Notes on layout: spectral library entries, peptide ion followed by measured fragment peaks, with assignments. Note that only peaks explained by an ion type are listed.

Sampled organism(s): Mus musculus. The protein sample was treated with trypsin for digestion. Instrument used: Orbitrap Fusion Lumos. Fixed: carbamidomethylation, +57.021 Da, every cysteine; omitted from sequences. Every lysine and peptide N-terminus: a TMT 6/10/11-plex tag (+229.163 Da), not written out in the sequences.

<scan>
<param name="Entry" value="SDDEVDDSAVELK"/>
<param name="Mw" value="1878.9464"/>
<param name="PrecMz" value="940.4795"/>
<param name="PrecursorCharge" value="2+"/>
<mz_array>230.170 289.207 317.202 376.275 389.130 432.229 487.271 489.359 547.255 618.402 648.304 676.298 717.469 747.371 775.366 788.506 875.538 890.392 931.473 990.565 1005.419 1064.454 1074.441 1092.450 1105.590 1135.491 1145.475 1163.486 1204.660 1234.558 1262.555 1333.700 1391.598 1448.732 1486.664 1504.684</mz_array>
<intensity_array>999 72 140 570 33 302 60 504 808 299 157 462 175 115 210 124 350 425 207 200 636 38 87 241 96 86 104 313 55 33 264 173 270 57 30 79</intensity_array>
<assignment>"whole tag" "a1" "b1" "y1" "internal-DDSA" "b2" "y7-NH3++" "y2" "b3" "y3" "a4" "b4" "y4" "a5" "b5" "y5" "y6" "b6" "precursor-H2O++" "y7" "b7" "a8" "b8-H2O" "b8" "y8" "a9" "b9-H2O" "b9" "y9" "a10" "b10" "y10" "b11" "y11" "b12-H2O" "b12"</assignment>
</scan>
Confidence in the match: confident